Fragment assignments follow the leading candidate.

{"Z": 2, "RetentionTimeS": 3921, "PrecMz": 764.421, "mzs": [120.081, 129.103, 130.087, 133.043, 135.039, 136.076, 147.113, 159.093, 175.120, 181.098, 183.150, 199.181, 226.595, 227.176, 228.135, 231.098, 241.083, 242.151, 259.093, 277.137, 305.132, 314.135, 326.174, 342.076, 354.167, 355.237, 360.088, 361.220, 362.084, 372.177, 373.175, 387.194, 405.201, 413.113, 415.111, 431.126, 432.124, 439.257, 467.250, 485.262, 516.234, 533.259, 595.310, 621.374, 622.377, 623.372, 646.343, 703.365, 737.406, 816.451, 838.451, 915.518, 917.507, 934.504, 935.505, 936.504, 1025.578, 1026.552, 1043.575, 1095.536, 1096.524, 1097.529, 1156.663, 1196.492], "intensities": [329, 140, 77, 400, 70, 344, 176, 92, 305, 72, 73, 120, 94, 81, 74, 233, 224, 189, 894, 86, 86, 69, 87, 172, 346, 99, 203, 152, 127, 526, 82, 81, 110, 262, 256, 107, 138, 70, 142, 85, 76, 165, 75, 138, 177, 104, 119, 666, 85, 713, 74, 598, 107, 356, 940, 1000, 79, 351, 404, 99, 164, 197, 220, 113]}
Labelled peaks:
259.093,b2
816.451,y7
703.365,y6
915.518,y8
372.177,b3
1043.575,y9
1026.552,y9-NH3
354.167,b3-H2O
231.098,a2
241.083,b2-H2O
1156.663,y10
242.151,internal LQ
147.113,y1
533.259,y4
467.250,b4-H2O
129.103,y1-H2O
199.181,internal LL-CO
646.343,y5
405.201,y3
355.237,internal LLQ
485.262,b4
227.176,internal LL
130.087,y1-NH3
516.234,y4-NH3
595.310,b5-H2O
228.135,internal QV
ID: EELLQVLGLQEEK
Match confidence: almost certain, 99%
PTMs: none; Bond coverage: 10 of 12; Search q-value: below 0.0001; Residues the ladder does not order: none

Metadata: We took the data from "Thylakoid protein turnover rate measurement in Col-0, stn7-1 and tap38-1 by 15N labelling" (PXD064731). Species: Arabidopsis thaliana. Experimental condition: strain: Col-0; genotype: wild type; treatment: 15N metabolic labelling. Enzyme: trypsin. The mass spectrometer used was Orbitrap Exploris 240, with HCD as the fragmentation method.